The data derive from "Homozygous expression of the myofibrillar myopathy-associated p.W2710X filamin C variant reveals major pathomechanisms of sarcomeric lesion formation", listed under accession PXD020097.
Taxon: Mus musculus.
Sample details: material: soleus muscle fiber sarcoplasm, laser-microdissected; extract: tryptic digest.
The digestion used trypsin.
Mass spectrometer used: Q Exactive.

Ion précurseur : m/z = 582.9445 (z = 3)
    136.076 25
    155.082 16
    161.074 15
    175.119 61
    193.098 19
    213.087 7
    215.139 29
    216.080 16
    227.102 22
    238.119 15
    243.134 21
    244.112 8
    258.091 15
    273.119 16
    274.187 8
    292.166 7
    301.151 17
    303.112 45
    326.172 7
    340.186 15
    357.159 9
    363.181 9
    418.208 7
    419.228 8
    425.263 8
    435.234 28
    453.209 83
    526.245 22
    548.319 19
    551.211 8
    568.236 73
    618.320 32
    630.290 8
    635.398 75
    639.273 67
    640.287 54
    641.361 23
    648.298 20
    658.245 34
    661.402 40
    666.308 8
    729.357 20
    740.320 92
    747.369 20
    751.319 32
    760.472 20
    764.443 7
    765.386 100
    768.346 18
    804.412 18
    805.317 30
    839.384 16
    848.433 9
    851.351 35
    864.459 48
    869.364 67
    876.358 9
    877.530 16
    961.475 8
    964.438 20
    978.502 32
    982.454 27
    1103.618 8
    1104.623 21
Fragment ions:
| m/z | ion |
|---|---|
| 175.119 | y1 +R |
| 453.209 | y3 +YD |
| 568.236 | y4 +D |
| 639.273 | y5 +A |
| 740.320 | y6 +T |
| 869.364 | y7 +E |
| 982.454 | y8 +L |
| 301.151 | b2 +[+57.0215]-DK |
| 666.308 | b5 +YTT |
| 273.119 | y2-17 |
| 551.211 | y4-17 |
| 851.351 | y7-18 |
| 964.438 | y8-18 |
| 648.298 | b5-18 |
| 747.369 | b6-18 |
| 215.139 | LE-28 internal |
| 243.134 | LE internal |
| 292.166 | KY internal |
| 136.076 | imm Y |
Proposed sequence: [+57.0215]-DKYTTVLETADYDR - 55%; else DK[+57.0215]YTTVLETADYDR - 10%; else D[+57.0215]KYTTVLETADYDR - 5%
Neutral mass: 1745.812 Da